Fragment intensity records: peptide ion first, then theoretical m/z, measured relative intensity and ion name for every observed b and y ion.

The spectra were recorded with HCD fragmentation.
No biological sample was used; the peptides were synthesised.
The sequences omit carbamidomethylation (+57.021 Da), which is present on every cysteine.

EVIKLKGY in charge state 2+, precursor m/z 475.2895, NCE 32
182.08 42 y1
229.12 43 b2
239.10 44 y2
304.69 12 y5^2+
342.20 6 b3
361.23 28 y6^2+
367.20 67 y3
384.75 15 b7^2+
410.77 11 y7^2+
470.30 4 b4
480.28 61 y4
583.38 13 b5
608.38 100 y5
711.48 4 b6
721.46 72 y6
768.50 13 b7
820.53 3 y7

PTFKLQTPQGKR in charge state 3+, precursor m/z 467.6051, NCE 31
175.12 36 y1
199.11 21 b2
293.18 42 y5^2+
294.18 2 b5^2+
303.21 2 y2
343.70 6 y6^2+
360.24 19 y3
407.73 4 y7^2+
408.73 7 b7^2+
457.26 6 b8^2+
464.27 22 y8^2+
474.27 5 b4
488.29 18 y4
521.29 2 b9^2+
528.32 33 y9^2+
585.35 100 y5
587.36 6 b5
601.85 55 y10^2+
652.38 61 y11^2+
686.39 31 y6
715.41 5 b6
814.45 22 y7
816.46 6 b7
927.54 27 y8
1055.63 3 y9

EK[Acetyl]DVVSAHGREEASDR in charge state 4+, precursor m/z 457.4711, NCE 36
175.12 28 y1
300.16 2 b2
352.83 24 y9^3+
376.51 4 y10^3+
377.18 3 y3
405.52 9 y11^3+
415.18 2 b3
438.54 6 y12^3+
448.22 8 y4
460.22 30 y8^2+
509.91 2 y14^3+
514.25 1 b4
528.74 32 y9^2+
564.26 27 y10^2+
577.26 4 y5
607.78 100 y11^2+
657.31 61 y12^2+
706.30 4 y6
706.85 4 y13^2+
764.36 3 y14^2+
769.37 2 b14^2+

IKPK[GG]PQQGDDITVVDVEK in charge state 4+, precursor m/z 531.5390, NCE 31
147.11 15 y1
242.19 32 b2
276.16 12 y2
295.16 6 y5^2+
344.70 4 y6^2+
369.54 1 b9^3+
375.22 17 y3
395.22 4 y7^2+
407.88 2 b10^3+
467.78 2 b7^2+
479.26 2 b12^3+
490.25 47 y4
496.29 7 b8^2+
581.38 15 b4
589.32 100 y5
611.31 53 b10^2+
667.86 18 b11^2+
688.39 55 y6
718.38 13 b12^2+
767.91 3 b13^2+
789.44 41 y7
806.49 4 b6
1221.62 4 b10

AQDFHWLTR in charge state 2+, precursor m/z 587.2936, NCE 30
175.12 21 y1
200.10 31 b2
276.17 17 y2
315.13 40 b3
356.70 25 y5^2+
389.25 30 y3
430.23 22 y6^2+
462.20 3 b4
487.75 29 y7^2+
551.78 20 y8^2+
575.33 76 y4
599.26 16 b5
712.39 57 y5
785.34 9 b6
859.46 35 y6
898.42 8 b7
974.48 100 y7
1102.54 3 y8

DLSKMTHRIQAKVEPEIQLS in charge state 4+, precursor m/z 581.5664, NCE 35
106.05 84 y1
110.07 11 H immonium
219.13 48 y2
229.12 27 b2
316.15 4 b3
444.25 3 b4
470.59 2 b12^3+
503.62 1 b13^3+
541.79 2 b9^2+
546.63 10 b14^3+
575.29 6 b5
578.98 12 b15^3+
583.66 11 y15^3+
589.32 3 y5
605.82 7 b10^2+
621.34 6 y11^2+
622.00 100 b16^3+
627.34 6 y16^3+
641.34 9 b11^2+
659.69 60 b17^3+
676.33 4 b6
702.38 23 b18^3+
705.39 13 b12^2+
754.92 9 b13^2+
755.93 3 y13^2+
819.44 33 b14^2+
867.97 3 b15^2+
932.49 20 b16^2+
940.51 6 y16^2+
989.03 14 b17^2+
1053.06 3 b18^2+

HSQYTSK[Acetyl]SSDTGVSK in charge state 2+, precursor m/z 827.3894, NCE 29
147.11 19 y1
225.10 100 b2
234.14 67 y2
333.21 5 y3
353.16 23 b3
390.23 9 y4
491.28 63 y5
516.22 26 b4
617.27 9 b5
780.37 31 y8
874.41 20 b7
961.44 7 b8
1037.51 29 y10
1138.56 33 y11
1163.50 25 b10
1301.62 33 y12
1321.57 10 b12
1420.63 21 b13
1429.68 10 y13
1516.71 23 y14

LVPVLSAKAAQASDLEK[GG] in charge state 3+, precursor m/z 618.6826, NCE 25
213.16 24 b2
261.16 36 y1
310.21 7 b3
390.20 9 y2
503.28 9 y3
623.33 4 y11^2+
666.84 18 y12^2+
705.34 7 y5
723.38 58 y13^2+
772.92 11 y14^2+
776.38 7 y6
821.44 100 y15^2+
870.98 2 y16^2+
904.44 2 y7
975.47 2 y8
1046.51 4 y9
1332.68 2 y12

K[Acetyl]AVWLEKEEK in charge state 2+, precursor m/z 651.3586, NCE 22
147.11 45 y1
242.15 53 b2
276.16 60 y2
341.22 89 b3
405.20 7 y3
527.30 10 b4
530.79 11 y8^2+
533.29 11 y4
578.31 11 b9^2+
640.38 8 b5
662.34 31 y5
769.42 25 b6
775.42 46 y6
961.50 100 y7
1026.56 74 b8
1060.57 85 y8
1131.60 12 y9
1155.60 49 b9

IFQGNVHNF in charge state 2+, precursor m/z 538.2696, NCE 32
166.09 9 y1
261.16 44 b2
280.13 15 y2
389.22 5 b3
408.19 35 y7^2+
417.19 100 y3
481.73 10 y8^2+
516.26 15 y4
630.30 9 y5
687.32 96 y6
815.38 40 y7
962.45 49 y8

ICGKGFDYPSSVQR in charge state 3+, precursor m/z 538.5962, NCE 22
175.12 2 y1
274.12 10 b2
303.18 3 y2
337.19 100 y6^2+
389.68 9 b7^2+
402.25 4 y3
418.72 8 y7^2+
471.21 29 b8^2+
489.28 13 y4
519.74 6 b9^2+
563.26 5 b10^2+
576.31 32 y5
663.33 2 b6
670.83 32 y12^2+
673.36 57 y6
750.85 39 y13^2+
778.36 11 b7
836.43 3 y7
941.42 23 b8

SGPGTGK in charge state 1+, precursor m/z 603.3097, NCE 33
147.11 11 y1
204.13 23 y2
242.11 5 b3
299.14 11 b4
305.18 30 y3
362.20 7 y4
400.18 13 b5
457.20 7 b6
459.26 100 y5
516.28 19 y6